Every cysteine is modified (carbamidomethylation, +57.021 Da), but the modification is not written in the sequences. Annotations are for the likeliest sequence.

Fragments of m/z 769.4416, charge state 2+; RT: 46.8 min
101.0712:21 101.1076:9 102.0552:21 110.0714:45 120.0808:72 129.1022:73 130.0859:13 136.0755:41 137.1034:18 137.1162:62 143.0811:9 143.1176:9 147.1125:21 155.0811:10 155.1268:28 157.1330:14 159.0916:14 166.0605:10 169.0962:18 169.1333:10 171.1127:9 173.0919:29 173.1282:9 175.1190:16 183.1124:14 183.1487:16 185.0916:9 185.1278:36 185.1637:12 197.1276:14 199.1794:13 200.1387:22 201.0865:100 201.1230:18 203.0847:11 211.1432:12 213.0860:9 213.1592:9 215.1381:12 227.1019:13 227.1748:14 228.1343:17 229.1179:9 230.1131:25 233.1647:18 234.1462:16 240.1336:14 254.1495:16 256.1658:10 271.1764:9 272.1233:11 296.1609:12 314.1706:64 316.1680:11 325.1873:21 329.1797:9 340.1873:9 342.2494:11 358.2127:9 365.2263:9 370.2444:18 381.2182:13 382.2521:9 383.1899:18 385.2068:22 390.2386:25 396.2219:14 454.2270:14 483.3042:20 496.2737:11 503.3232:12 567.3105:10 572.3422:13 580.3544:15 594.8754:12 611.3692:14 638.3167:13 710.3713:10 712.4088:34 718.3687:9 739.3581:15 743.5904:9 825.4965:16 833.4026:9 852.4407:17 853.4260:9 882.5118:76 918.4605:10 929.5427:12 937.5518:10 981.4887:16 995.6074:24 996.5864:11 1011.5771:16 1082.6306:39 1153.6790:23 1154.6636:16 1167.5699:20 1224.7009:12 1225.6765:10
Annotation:
  101.0712 immonium Q
  102.0552 immonium E
  137.1162 y1-H2O
  155.1268 y1
  173.0919 a2
  201.0865 b2
  230.1131 AAS internal
  256.1658 LAA internal
  296.1609 b3-H2O
  314.1706 b3
  329.1797 TQV internal
  365.2263 y3-NH3
  382.2521 y3
  385.2068 b4
  483.3042 y4
  611.3692 y5
  712.4088 y6
  825.4965 y7
  882.5118 y8
  995.6074 y9
  1082.6306 y10
  1153.6790 y11
  1224.7009 y12
First choice: AELAASLGLTQTQVK[+8.0142] - 0.90
Elemental formula: C60[13C]6H116N16[15N]2O23; Monoisotopic mass: 1536.8603 Da; Matched intensity: 36%; Bonds covered: 12 of 14; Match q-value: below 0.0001; Measured neutral mass: 1536.869 Da; Residues whose order the peaks leave open: A1-E2, Q13-V14

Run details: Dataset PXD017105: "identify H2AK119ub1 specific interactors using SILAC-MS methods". Species of origin: Homo sapiens. Proteins were cut into peptides with trypsin. Spectra were recorded on Q Exactive using HCD fragmentation.